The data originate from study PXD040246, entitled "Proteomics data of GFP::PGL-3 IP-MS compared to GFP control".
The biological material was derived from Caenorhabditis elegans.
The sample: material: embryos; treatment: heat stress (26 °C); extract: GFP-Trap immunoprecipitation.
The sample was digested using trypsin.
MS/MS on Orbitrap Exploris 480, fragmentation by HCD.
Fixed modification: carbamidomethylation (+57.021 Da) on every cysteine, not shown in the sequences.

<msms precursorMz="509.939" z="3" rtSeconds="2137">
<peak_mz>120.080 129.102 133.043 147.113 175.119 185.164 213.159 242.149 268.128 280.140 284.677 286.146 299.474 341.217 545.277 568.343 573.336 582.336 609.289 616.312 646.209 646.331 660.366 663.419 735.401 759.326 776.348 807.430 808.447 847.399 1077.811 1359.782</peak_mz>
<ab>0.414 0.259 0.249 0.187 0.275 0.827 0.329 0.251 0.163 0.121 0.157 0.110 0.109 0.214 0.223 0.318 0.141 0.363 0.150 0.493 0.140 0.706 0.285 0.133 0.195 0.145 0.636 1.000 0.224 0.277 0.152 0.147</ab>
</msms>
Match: QLVVQLACANQQR
Confidence: 0.99
Not ruled out: none
Modified residues: only the fixed ones; Intensity explained: 32%; From protein: Splicing factor U2AF 65 kDa subunit (uaf-1, P90978); Taxon: Caenorhabditis elegans; Precursor neutral mass: 1526.795 Da; Residues the ladder does not order: Q1-L2, V4-Q5, L6-A7, N10-Q12
Fragment matches: imm. C(cam) (133.043), y1+ (175.119), b2+ (242.149), y2-NH3+ (286.146), b3+ (341.217), y4+ (545.277), b5+ (568.343), y5+ (616.312), b6-H2O+ (663.419), y6-NH3+ (759.326), y6+ (776.348)